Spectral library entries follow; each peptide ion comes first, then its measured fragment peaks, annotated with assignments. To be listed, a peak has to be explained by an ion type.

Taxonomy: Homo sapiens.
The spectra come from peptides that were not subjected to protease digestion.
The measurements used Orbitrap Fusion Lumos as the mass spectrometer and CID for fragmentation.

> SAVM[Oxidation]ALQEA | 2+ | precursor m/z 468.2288
(201.087;20) "y_2-H2O"
(219.097;4) "y_2"
(329.145;5) "y_3-H2O"
(330.129;5) "y_3-NH3"
(347.155;72) "y_3"
(405.180;7) "b_4"
(531.276;10) "y_5"
(589.300;100) "b_6"
(678.310;6) "y_6"
(717.359;33) "b_7"
(846.404;5) "b_8"
Confidence: 0.99

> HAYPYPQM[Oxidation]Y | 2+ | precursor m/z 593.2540
(329.115;16) "y_2"
(354.155;2) "b_3-H2O"
(372.166;19) "b_3"
(373.153;4) "internal PQM[Oxidation]"
(502.718;53) "b_8++"
(554.227;98) "y_4"
(561.256;8) "prec-CH4SO++"
(632.282;100) "b_5"
(814.343;21) "y_6"
(857.394;30) "b_7"
(1004.427;14) "b_8"
Confidence: 0.99